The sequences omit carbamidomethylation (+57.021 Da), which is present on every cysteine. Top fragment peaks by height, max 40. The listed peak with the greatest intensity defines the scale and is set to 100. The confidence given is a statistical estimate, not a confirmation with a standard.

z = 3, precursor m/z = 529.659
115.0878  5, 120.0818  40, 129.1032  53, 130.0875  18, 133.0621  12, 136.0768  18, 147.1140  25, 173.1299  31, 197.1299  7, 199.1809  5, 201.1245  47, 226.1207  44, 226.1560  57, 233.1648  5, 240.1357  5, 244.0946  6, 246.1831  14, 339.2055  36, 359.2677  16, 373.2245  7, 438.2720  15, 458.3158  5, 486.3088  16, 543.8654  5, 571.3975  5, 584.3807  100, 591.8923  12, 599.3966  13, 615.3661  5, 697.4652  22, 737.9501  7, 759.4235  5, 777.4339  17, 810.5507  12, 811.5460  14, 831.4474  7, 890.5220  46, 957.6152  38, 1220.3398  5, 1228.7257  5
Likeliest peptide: [Acetyl]-VNVFKFIIPQIVK [99%]
Mods: acetylation on the N-terminus; Chemical formula: C79H127N17O17; Calculated mass: 1585.9596 Da; Intensity explained: 63%; Organism: Homo sapiens; Neutral mass: 1585.955 Da; Order not shown by the fragments: V1-K5, P9-Q10
Ion assignments: 120.08 = Imm-F, 129.10 = y1-H2O, 130.09 = y1-NH3, 147.11 = y1, 226.12 = int(PQ), 246.18 = y2, 339.21 = int(IPQ), 359.27 = y3, 438.27 = int(PQIV), 584.38 = y5, 697.47 = y6, 759.42 = b6-H2O, 777.43 = b6, 810.55 = y7, 890.52 = b7, 957.62 = y8, 1228.73 = b10

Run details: Source organism: Homo sapiens. The fragments were produced by HCD.